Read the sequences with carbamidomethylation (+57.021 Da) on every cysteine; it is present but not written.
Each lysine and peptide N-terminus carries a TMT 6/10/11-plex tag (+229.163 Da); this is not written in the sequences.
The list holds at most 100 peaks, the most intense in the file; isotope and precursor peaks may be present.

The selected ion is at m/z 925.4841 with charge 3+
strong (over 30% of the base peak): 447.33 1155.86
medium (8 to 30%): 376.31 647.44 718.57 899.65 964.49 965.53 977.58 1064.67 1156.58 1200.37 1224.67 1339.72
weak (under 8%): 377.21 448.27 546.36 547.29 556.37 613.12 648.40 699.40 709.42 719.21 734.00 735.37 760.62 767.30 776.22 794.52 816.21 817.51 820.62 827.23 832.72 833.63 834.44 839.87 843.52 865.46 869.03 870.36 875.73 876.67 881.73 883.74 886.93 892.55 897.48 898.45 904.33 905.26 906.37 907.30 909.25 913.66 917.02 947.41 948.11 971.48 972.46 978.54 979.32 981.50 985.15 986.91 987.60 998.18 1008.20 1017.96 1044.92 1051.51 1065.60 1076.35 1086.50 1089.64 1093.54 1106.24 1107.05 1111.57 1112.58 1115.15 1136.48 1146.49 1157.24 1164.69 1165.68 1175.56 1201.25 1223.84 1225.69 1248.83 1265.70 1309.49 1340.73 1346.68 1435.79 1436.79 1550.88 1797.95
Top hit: QSSFDAVFLDPFDVCGLTVAK (99%)
Chemical formula: C121[13C]8H198N26[15N]2O37S; Precursor error: -3.5 ppm; Bonds covered: 12 of 20; Measured neutral mass: 2773.430 Da
Ion assignments: y1 = 376.31 | y1 isotope = 377.21 | y2 = 447.33 | y2 isotope = 448.27 | y3 = 546.36 | y3 isotope = 547.29 | y4 = 647.44 | y4 isotope = 648.40 | y11++ = 718.57 | y6 = 817.51 | y13++ = 832.72 | b6 = 865.46 | b14++ = 899.65 | b7 = 964.49 | b7 isotope = 965.53 | y7 = 977.58 | y7 isotope = 978.54 | b16++ = 1008.20 | b17++ = 1064.67 | b18-H2O++ = 1106.24 | b8 = 1111.57 | b18++ = 1115.15 | b19-H2O++ = 1155.86 | y19-H2O++ = 1156.58 | b19++ = 1164.69 | b20++ or y20-H2O++ = 1200.37 | b9 = 1224.67 | b9 isotope = 1225.69 | b10 = 1339.72 | b10 isotope = 1340.73 | y11 = 1435.79 | b14 = 1797.95

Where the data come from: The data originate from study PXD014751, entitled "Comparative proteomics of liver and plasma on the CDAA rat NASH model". Source species: Rattus norvegicus. The proteins had been digested by trypsin. The spectra come from Orbitrap Fusion Lumos, and fragmentation was by CID. Low-resolution MS/MS; allow 0.5 m/z on fragment masses.